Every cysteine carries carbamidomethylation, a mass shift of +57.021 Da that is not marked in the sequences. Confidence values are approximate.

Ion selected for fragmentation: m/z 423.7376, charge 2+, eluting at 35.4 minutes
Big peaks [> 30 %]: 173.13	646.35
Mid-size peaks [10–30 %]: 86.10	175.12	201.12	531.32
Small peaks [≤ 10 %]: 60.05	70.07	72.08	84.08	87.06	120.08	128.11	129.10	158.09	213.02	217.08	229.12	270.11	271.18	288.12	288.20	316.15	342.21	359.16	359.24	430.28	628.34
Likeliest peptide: SLDTAALR, firm
Modified residues: none
Chemical formula: C35H63N11O13
Precursor error: -0.0 ppm
Cleavages seen: 6 of 7
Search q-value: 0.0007
Source protein: Apple domain-containing protein (DPMN_062230, A0A9D4C9F4)
Location: 78-85
Stretches of unproven order: S1-L2
Labelled peaks: 60.05: a1, 86.10: L/I immonium, 158.09: y1-NH3, 173.13: a2, 175.12: y1, 201.12: b2, 217.08: internal DT, 229.12: internal LD, 270.11: internal DTA-H2O, 271.18: y2-NH3, 288.12: internal DTA, 288.20: y2, 316.15: b3, 342.21: y3-NH3, 359.16: internal DTAA, 359.24: y3, 430.28: y4, 531.32: y5, 628.34: y6-H2O, 646.35: y6

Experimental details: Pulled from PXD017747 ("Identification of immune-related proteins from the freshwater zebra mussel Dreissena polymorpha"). Sample source (organism): Dreissena polymorpha. Protease for the digest: trypsin. Data acquired on Q Exactive HF.